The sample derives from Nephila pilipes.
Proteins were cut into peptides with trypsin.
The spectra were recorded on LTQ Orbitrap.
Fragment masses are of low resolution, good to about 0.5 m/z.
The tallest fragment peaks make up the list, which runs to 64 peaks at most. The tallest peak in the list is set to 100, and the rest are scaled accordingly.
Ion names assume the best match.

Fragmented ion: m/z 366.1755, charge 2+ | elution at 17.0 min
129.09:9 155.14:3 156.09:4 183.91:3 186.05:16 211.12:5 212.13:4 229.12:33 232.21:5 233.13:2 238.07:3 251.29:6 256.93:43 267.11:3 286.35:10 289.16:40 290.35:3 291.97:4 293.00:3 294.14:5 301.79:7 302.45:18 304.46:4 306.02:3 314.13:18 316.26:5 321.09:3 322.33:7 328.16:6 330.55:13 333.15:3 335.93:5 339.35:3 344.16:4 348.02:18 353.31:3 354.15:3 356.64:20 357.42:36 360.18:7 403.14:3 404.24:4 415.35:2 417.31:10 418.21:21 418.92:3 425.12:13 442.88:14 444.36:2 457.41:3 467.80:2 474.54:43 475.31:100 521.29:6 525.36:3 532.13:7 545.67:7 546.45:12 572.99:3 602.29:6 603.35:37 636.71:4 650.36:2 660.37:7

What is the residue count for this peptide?
Peptide length = 9 residues.

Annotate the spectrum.
232.21 y2 | 289.16 y3 | 418.21 y4 | 475.31 y5 | 546.45 y6 | 603.35 y7 | 302.45 y7(2+) | 660.37 y8 | 330.55 y8(2+) | 129.09 b2 | 186.05 b3 | 256.93 b4 | 314.13 b5 | 425.12 b6-H2O | 357.42 precursor-H2O(2+)

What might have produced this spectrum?
AGGAGEGGR - 0.99

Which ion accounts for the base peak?
m/z 475.31 is y5: the last 5 residues (GEGGR), charge 1+.

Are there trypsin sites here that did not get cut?
No missed cleavages.

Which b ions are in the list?
b2, b3, b4 and b5.